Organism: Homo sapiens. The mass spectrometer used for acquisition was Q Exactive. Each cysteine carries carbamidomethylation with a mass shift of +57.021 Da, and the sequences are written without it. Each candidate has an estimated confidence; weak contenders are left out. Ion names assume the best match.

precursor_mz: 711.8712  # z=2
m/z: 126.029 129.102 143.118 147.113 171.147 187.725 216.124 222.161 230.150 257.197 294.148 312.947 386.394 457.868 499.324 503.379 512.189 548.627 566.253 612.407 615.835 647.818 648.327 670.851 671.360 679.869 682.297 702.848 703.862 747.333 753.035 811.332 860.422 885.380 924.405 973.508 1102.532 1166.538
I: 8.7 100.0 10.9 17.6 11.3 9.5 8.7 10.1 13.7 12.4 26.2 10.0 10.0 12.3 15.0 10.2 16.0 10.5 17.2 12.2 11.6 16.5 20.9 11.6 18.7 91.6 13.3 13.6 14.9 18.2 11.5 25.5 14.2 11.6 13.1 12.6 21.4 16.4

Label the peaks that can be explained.
147.113	y1
294.148	y2
811.332	y6
1166.538	y9
647.818	y10++
257.197	b2
499.324	b4
612.407	b5
129.102	y1-H2O
230.150	y2-CH4SO
747.333	y6-CH4SO
860.422	y7-CH4SO
973.508	y8-CH4SO
1102.532	y9-CH4SO
679.869	prec-CH4SO++
648.327	y10++ M+1

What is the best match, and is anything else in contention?
  KKEIIEQMEM(+15.99)K - high
  KKEIIEQM(+15.99)EMK - very low
Too few site-determining ions to place the modification firmly.

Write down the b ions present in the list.
b2, b4 and b5.

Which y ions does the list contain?
y1, y2, y6, y9 and y10.